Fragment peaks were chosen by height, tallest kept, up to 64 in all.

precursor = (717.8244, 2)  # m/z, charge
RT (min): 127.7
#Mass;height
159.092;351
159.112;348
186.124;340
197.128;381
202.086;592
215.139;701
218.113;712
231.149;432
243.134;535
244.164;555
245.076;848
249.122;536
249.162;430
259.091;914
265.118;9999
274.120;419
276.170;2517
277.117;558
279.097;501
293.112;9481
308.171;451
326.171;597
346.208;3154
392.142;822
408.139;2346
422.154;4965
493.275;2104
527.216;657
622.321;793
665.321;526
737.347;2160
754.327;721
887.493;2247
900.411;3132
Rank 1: YEELYDEFKAQ - 0.99
Modifications: none | Monoisotopic mass: 1433.6351 Da | Precursor mass error: -0.6 ppm | Share of listed intensity explained: 84% | Bond coverage: 8 of 10 | Observed mass: 1433.634 Da | Peptide ends: one end was not made by the enzyme | Residues whose order the peaks leave open: Y1-E2, A10-Q11
Ions assigned:
m/z 215.139: int. EL-28
m/z 218.113: y2
m/z 243.134: int. EL
m/z 245.076: int. DE
m/z 249.122: int. EF-28
m/z 259.091: int. EE
m/z 265.118: a2
m/z 276.170: int. FK
m/z 277.117: int. EF
m/z 279.097: int. YD
m/z 293.112: b2
m/z 346.208: y3
m/z 392.142: int. DEF
m/z 408.139: int. YDE
m/z 422.154: b3
m/z 493.275: y4
m/z 622.321: y5
m/z 737.347: y6
m/z 900.411: y7

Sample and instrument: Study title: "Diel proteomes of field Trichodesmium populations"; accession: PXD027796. Proteolytic enzyme: trypsin. Instrument for these spectra: Q Exactive HF.